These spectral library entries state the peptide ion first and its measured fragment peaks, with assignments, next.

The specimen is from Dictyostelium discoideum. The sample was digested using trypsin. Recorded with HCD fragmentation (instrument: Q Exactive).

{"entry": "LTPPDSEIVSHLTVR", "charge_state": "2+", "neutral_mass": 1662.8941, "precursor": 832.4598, "data": [[120.081, 1], [129.103, 3], [132.077, 6], [147.113, 1], [171.114, 1], [175.119, 4, "y(1)"], [187.145, 2, "a(2)"], [209.057, 2], [213.088, 1, "int(PD)"], [215.139, 2, "b(2)"], [218.152, 3], [226.083, 9], [243.110, 27], [243.134, 1, "int(EI)"], [246.091, 1], [295.106, 1], [299.062, 1], [310.141, 2, "int(PPD)"], [313.151, 1], [325.151, 2], [342.177, 14], [355.072, 3], [379.163, 1], [396.188, 4], [413.215, 6], [414.201, 3], [429.163, 2, "int(PDSE)"], [480.248, 5], [514.255, 1], [593.334, 2], [628.338, 2, "y(11)++"], [676.863, 12, "y(12)++"], [694.382, 3], [712.416, 8, "y(6)"], [716.385, 5, "y(13)-H2O++"], [725.391, 100, "y(13)++"], [738.372, 1], [789.375, 1], [809.415, 1], [811.482, 8, "y(7)"], [825.402, 1], [909.463, 2], [924.575, 6, "y(8)"], [1006.525, 12], [1053.609, 1, "y(9)"], [1120.564, 4], [1140.637, 5, "y(10)"], [1251.619, 6], [1252.605, 4], [1253.626, 2], [1255.682, 2, "y(11)"], [1257.670, 1], [1322.663, 6], [1352.728, 10, "y(12)"], [1421.711, 1], [1449.762, 4, "y(13)"]]}
How sure: 99%